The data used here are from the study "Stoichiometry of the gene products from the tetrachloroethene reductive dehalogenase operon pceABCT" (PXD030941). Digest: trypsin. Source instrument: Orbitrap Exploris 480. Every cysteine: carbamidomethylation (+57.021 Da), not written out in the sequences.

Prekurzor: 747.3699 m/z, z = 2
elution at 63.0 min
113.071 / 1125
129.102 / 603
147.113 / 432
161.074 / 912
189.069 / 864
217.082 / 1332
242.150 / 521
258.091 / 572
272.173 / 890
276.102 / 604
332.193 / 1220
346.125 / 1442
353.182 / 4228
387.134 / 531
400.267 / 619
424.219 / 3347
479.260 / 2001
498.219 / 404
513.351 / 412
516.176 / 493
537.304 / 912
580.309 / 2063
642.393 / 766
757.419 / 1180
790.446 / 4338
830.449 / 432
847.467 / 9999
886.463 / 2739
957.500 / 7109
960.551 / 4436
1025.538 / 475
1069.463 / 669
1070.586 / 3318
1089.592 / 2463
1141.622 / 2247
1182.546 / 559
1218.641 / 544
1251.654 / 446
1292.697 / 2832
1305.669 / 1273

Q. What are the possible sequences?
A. GMSEELGPLTFGQK (almost certain, 99%)

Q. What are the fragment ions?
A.
- y8, 847.467
- y9, 960.551
- y7, 790.446
- y10, 1089.592
- y5, 580.309
- y4, 479.260
- internal-SEE, 346.125
- internal-SE, 217.082
- y12, 1305.669
- y3, 332.193
- a2, 161.074
- b2, 189.069
- b3, 276.102
- y1-H2O, 129.102
- b3-H2O, 258.091
- y11, 1218.641
- b4-H2O, 387.134
- b5-H2O, 516.176
- y1, 147.113